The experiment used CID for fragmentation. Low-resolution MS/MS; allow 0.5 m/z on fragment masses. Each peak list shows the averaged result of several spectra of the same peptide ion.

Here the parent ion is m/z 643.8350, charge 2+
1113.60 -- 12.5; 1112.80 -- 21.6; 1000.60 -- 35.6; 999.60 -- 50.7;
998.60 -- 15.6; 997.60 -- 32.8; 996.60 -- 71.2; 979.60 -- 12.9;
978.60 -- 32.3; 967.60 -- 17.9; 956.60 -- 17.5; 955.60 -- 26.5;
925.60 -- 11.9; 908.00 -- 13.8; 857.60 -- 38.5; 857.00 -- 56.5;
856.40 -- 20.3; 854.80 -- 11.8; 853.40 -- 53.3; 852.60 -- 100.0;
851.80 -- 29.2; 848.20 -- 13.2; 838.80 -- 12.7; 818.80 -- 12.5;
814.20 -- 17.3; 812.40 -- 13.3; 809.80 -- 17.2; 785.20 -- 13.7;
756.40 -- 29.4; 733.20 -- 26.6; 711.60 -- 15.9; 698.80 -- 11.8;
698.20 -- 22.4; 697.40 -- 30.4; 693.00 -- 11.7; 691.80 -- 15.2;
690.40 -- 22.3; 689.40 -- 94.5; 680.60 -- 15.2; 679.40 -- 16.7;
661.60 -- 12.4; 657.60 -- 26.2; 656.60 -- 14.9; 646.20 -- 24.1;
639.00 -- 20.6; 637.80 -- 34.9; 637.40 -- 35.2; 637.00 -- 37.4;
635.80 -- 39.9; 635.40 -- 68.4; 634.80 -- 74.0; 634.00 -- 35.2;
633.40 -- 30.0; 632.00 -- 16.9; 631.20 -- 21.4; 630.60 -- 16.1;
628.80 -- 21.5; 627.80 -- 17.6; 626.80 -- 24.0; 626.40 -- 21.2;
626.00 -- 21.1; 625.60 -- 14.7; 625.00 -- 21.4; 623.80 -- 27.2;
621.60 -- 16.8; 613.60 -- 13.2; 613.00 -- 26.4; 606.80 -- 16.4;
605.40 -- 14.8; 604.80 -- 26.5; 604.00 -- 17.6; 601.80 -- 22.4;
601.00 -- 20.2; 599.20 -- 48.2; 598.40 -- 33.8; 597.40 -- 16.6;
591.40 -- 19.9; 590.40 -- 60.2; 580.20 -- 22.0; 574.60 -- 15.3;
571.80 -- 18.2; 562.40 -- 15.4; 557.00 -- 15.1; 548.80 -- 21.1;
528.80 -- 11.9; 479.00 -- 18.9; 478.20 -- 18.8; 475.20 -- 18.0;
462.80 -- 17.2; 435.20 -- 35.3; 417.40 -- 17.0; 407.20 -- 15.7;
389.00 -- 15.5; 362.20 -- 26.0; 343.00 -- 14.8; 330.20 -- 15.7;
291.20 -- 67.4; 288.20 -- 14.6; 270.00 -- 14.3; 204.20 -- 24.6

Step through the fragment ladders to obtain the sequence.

Neutral precursor mass: 1285.655 Da, from m/z 643.8350 at charge 2+.

For the y series, read from the C-terminus and start from water plus a proton (19.018):
y2 204.20: +185.18 = a gap consistent with A + N, or G + K/Q
y3 291.20: +87.00 = S
y4 362.20: +71.00 = A
y6 590.40: +228.20 = a gap consistent with D + L/I, or E + V, or M + P, or N + N
y7 689.40: +99.00 = V
y8 852.60: +163.20 = Y
y9 999.60: +147.00 = F
y10 1112.80: +113.20 = L/I
Last y ion to MH+: 173.86 = a gap consistent with A + C, or S + S

b ladder, starting at 1.007 for a proton, read from the N-terminus:
b? 288.20: +287.19 = a gap consistent with M + R, or T + W
b? 435.20: +147.00 = F
b? 598.40: +163.20 = Y
b? 697.40: +99.00 = V
b? 812.40: +115.00 = D
b? 925.60: +113.20 = L/I
b? 996.60: +71.00 = A
MH+ - H2O - last b ion: 272.05 = residues not identified by this step

Result: {173.86}LFYVDLAS{185.18}, incomplete where a mass is shown. Any L could be I.

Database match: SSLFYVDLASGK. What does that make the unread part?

SS weighs 174.064, for the gap of 173.86.
GK weighs 185.116, for the gap of 185.18.
Total: 1285.655 Da calculated, 1285.655 Da from the precursor.

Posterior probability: 99%
What each peak is: 204.20 -> y2, 288.20 -> b3, 291.20 -> y3, 362.20 -> y4, 435.20 -> b4, 557.00 -> y10++, 590.40 -> y6, 591.40 -> y6 M+1, 598.40 -> b5, 634.80 -> precursor-H2O++, 679.40 -> b6-H2O, 689.40 -> y7, 690.40 -> y7 M+1, 697.40 -> b6, 812.40 -> b7, 852.60 -> y8, 853.40 -> y8 M+1, 925.60 -> b8, 978.60 -> b9-H2O, 979.60 -> b9-H2O M+1, 996.60 -> b9, 997.60 -> b9 M+1, 999.60 -> y9, 1000.60 -> y9 M+1, 1112.80 -> y10